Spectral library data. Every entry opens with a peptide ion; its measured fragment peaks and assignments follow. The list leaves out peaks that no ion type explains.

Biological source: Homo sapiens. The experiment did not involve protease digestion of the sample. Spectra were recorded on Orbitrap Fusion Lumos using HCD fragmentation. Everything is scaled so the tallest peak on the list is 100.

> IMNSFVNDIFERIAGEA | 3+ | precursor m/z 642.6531
120.0807 / 23 Imm-F
159.0764 / 11 internal GE-CO
184.0731 / 8 internal NS-H2O
187.0712 / 21 internal GE
201.0869 / 14 y2-H2O
202.0818 / 5 internal NS
217.1367 / 24 a2
230.0770 / 10 internal ND
245.1314 / 9 b2
258.1081 / 7 y3-H2O
276.1187 / 6 y3
329.1451 / 5 y4-H2O
349.1502 / 9 internal NSF
359.1742 / 7 b3
446.2065 / 7 b4
448.2188 / 5 internal NSFV
565.2810 / 5 a5
575.2646 / 5 b5-H2O
593.2747 / 10 b5
616.3411 / 10 y6
692.3415 / 6 b6
745.3848 / 24 y7
874.4404 / 8 y8-H2O
892.4523 / 100 y8
904.3894 / 5 b8-NH3
921.4134 / 19 b8
1005.5357 / 8 y9
1120.5618 / 6 y10
Certainty: 0.99

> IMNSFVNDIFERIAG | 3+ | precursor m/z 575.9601
120.0807 / 22 Imm-F
147.0763 / 5 y2
184.0730 / 9 internal NS-H2O
202.0824 / 5 internal NS
217.1368 / 13 a2
230.0769 / 8 internal ND
245.1318 / 6 b2
329.1453 / 3 internal VND
346.6903 / 3 y6^2
349.1495 / 5 internal NSF
359.1750 / 3 b3
416.2609 / 7 y4
433.2187 / 4 internal FER
446.2073 / 4 b4
448.2196 / 4 internal NSFV
545.3047 / 22 y5
565.2806 / 3 a5
593.2745 / 6 b5
692.3735 / 100 y6
805.4577 / 9 y7
904.3804 / 5 b8-NH3
920.4868 / 8 y8
921.4061 / 10 b8
1034.5238 / 8 y9
Certainty: 0.99

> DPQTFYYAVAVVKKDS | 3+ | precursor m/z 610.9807
120.0808 / 20 Imm-F
136.0757 / 100 Imm-Y
185.0921 / 72 a2
195.0765 / 20 b2-H2O
213.0870 / 31 b2
221.1283 / 20 internal TF-CO
226.1187 / 23 internal PQ
228.1706 / 25 internal VK
249.1233 / 20 internal TF
257.1973 / 16 internal KK
341.1451 / 21 b3
349.1715 / 40 y3
373.7238 / 29 y7^2
423.2581 / 17 y8^2
424.1823 / 17 b4-H2O
442.1931 / 21 b4
477.2667 / 60 y4
540.3092 / 26 y10^2
571.2520 / 18 b5-H2O
572.6383 / 17 y15^3
572.9729 / 24 y15^3 isotope
576.3358 / 72 y5
621.8405 / 40 y11^2
675.4044 / 64 y6
695.3748 / 32 y12^2
745.8987 / 45 y13^2
752.3260 / 41 b6
801.4217 / 27 y14-NH3^2
845.5099 / 46 y8
915.3873 / 33 b7
916.5469 / 43 y9
986.4261 / 43 b8
1079.6108 / 27 y10
Certainty: 0.98

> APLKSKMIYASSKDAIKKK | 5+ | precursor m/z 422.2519
129.1022 / 100 y1-H2O
130.0863 / 8 y1-NH3
136.0757 / 34 Imm-Y
141.1021 / 12 a2
147.1127 / 11 y1
169.0971 / 7 b2
183.1491 / 21 internal PL-CO
211.1439 / 7 internal PL
216.1342 / 11 internal KS
242.1864 / 7 internal LK
257.1970 / 11 y2-H2O
275.2075 / 11 y2
403.3024 / 10 y3
408.0443 / 11 y18^5
408.2450 / 16 y18^5 isotope
408.4455 / 9 y18^5 2nd isotope
493.8039 / 8 y9-H2O^2
502.8079 / 23 y9^2
529.3218 / 8 y10-H2O^2
538.3276 / 26 y10^2
587.4238 / 8 y5
609.3563 / 6 y16^3
609.6910 / 8 y16^3 isotope
610.8538 / 7 y11-H2O^2
619.8584 / 23 y11^2
702.4501 / 15 y6
Certainty: 0.99

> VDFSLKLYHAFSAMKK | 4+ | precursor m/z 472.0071
110.0714 / 31 Imm-H
120.0808 / 55 Imm-F
129.1023 / 100 y1-H2O
130.0863 / 21 y1-NH3
136.0758 / 13 Imm-Y
147.1128 / 33 y1
187.1077 / 18 a2
215.1026 / 13 b2
235.1077 / 79 internal FS
260.1427 / 10 internal MK
263.1025 / 19 internal DF
275.2074 / 14 y2
332.1240 / 11 internal DFS-H2O
350.1346 / 12 internal DFS
406.2465 / 10 y3
460.2448 / 15 y8^2
508.6177 / 14 y13^3
557.6411 / 26 y14^3
564.3174 / 24 y5
595.9837 / 52 y15^3
598.3185 / 21 y10^2
662.3665 / 24 y11^2
711.3864 / 36 y6
718.9087 / 13 y12^2
762.4238 / 38 y13^2
782.4240 / 37 y7
919.4852 / 13 y8
Certainty: 0.99

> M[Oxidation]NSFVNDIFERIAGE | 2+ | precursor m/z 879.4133
120.0808 / 28 Imm-F
198.0876 / 13 b2-CH4SO
245.0590 / 13 b2-NH3
262.0853 / 55 b2
331.1070 / 16 b3-H2O
349.1172 / 33 b3
478.1746 / 22 b4-H2O
496.1848 / 10 b4
545.3044 / 19 y5
595.2546 / 8 b5
674.3458 / 16 y6
821.4147 / 47 y7
934.5004 / 34 y8
1049.5250 / 31 y9
1146.5468 / 10 y10-NH3
1163.5702 / 100 y10
1262.6393 / 60 y11
1409.7031 / 37 y12
1496.7375 / 29 y13
Certainty: 0.99